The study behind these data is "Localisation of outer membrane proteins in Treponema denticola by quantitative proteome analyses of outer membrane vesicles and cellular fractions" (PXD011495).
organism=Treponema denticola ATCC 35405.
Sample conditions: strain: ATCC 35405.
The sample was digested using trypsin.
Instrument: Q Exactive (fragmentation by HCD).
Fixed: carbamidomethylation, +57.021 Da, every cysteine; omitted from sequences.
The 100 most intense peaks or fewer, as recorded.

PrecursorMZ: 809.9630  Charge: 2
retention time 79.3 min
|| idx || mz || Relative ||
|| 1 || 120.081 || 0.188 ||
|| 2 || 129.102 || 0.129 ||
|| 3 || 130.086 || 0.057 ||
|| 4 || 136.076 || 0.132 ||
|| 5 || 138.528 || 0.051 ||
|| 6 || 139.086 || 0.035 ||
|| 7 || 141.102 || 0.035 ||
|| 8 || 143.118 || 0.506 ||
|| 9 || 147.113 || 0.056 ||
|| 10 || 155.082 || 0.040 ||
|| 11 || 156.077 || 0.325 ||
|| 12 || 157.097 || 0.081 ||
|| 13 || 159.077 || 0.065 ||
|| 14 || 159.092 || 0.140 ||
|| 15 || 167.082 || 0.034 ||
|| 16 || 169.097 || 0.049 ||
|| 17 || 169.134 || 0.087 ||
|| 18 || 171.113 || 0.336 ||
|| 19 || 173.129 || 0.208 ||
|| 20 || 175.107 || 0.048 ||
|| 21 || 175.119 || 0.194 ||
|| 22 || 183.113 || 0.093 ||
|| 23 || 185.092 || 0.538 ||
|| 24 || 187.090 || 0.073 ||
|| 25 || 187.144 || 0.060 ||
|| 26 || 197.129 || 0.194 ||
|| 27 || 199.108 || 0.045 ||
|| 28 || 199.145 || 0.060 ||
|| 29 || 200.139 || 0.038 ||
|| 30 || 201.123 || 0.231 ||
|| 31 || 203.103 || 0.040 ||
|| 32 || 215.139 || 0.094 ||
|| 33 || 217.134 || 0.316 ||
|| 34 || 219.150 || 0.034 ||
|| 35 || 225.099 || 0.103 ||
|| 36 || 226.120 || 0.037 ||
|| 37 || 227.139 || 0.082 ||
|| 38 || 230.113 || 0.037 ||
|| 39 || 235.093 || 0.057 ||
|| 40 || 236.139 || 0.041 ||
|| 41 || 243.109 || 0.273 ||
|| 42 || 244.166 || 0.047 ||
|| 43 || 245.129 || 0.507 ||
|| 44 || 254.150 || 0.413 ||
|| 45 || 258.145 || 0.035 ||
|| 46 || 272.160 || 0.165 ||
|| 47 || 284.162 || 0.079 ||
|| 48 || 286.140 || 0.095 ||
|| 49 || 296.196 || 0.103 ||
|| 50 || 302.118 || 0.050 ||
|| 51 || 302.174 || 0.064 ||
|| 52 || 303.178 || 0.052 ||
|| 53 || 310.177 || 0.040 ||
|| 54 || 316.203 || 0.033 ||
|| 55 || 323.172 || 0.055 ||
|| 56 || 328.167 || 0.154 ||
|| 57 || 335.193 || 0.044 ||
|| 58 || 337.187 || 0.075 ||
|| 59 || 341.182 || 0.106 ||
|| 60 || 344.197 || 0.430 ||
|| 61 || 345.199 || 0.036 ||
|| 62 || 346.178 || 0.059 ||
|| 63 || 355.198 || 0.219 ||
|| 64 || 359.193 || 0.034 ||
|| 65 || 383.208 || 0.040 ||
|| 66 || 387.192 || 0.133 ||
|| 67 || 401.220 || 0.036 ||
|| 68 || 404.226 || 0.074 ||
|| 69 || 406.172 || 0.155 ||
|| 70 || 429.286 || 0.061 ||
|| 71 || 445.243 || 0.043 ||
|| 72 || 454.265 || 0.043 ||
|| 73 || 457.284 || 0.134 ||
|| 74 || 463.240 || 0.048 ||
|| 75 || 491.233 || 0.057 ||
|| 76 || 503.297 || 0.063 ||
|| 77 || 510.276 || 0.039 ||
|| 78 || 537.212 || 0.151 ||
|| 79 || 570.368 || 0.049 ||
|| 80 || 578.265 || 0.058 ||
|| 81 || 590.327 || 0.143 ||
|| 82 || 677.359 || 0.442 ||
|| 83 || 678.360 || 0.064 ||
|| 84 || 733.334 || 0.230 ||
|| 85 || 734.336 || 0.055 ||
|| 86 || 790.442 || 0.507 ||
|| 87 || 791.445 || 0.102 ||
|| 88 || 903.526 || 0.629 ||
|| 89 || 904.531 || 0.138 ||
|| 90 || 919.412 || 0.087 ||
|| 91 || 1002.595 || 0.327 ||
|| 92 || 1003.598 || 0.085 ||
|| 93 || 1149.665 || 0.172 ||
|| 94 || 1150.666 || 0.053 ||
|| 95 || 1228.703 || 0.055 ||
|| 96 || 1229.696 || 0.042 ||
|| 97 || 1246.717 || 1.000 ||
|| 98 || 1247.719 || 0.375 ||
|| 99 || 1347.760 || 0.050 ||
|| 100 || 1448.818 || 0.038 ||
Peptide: GITTPFVILSSVTQR (99%)
Modified residues: none
Elemental formula: C73H123N19O22
Calculated monoisotopic mass: 1617.9090 Da
Species: Treponema denticola
Neutral mass: 1617.911 Da
Annotated peaks:
175.119,y1+ +R
404.226,y3+ +TQ
503.297,y4+ +V
590.327,y5+ +S
677.359,y6+ +S
790.442,y7+ +L
903.526,y8+ +I
1002.595,y9+ +V
1149.665,y10+ +F
1246.717,y11+ +P
1347.760,y12+ +T
1448.818,y13+ +T
171.113,b2+ +GI
272.160,b3+ +T
1228.703,y11-H2O+
254.150,b3-H2O+
355.198,b4-H2O+
143.118,a2+
244.166,a3+
173.129,internal LS-CO
175.107,internal TT-CO
183.113,internal LS-H2O
185.092,internal TT-H2O
187.144,internal IT-CO
197.129,internal IT-H2O
199.108,internal TP
201.123,internal LS
203.103,internal TT
215.139,internal IT
217.134,internal PF-CO
230.113,internal TQ
245.129,internal PF
328.167,internal TPF-H2O
344.197,internal PFV
346.178,internal TPF
445.243,internal TPFV
457.284,internal PFVI
570.368,internal PFVIL
120.081,immonium F
345.199,internal PFV iso1
678.360,y6+ iso1
791.445,y7+ iso1
904.531,y8+ iso1
1003.598,y9+ iso1
1150.666,y10+ iso1
1229.696,y11-H2O+ iso1
1247.719,y11+ iso1